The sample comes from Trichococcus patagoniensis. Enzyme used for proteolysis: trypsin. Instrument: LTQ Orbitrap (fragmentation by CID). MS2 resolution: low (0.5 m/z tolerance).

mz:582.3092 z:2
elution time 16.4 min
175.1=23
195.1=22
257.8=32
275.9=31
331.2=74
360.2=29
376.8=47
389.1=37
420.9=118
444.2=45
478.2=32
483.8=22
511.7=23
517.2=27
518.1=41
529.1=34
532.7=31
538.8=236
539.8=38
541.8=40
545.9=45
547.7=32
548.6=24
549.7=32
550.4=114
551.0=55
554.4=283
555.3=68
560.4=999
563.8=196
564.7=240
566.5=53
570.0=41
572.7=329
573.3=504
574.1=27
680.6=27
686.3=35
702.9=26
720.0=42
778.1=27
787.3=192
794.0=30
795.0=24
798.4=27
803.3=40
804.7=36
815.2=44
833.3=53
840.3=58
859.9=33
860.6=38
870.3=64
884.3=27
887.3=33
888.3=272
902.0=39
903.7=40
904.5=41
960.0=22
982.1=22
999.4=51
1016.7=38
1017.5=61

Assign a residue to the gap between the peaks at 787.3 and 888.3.
Subtraction gives 101.0, which matches the residue mass of threonine (T) (101.0).

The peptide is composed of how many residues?
It has 10 residues.

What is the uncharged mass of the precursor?
Neutral mass = 2 × (m/z − 1.00728) = 1162.604 Da.

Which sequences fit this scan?
M(+15.99)QTTNQIALK (prob. 0.99)

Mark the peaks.
275.9: b2; 331.2: y3; 444.2: y4; 478.2: b4; 554.4: y5-H2O; 573.3: precursor-H2O 2+; 686.3: y6; 787.3: y7; 815.2: b7-H2O; 833.3: b7; 870.3: y8-H2O; 887.3: b8-NH3; 888.3: y8; 1017.5: b9

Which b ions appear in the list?
b2, b4, b7 and b9.

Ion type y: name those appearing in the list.
y3, y4, y6, y7 and y8.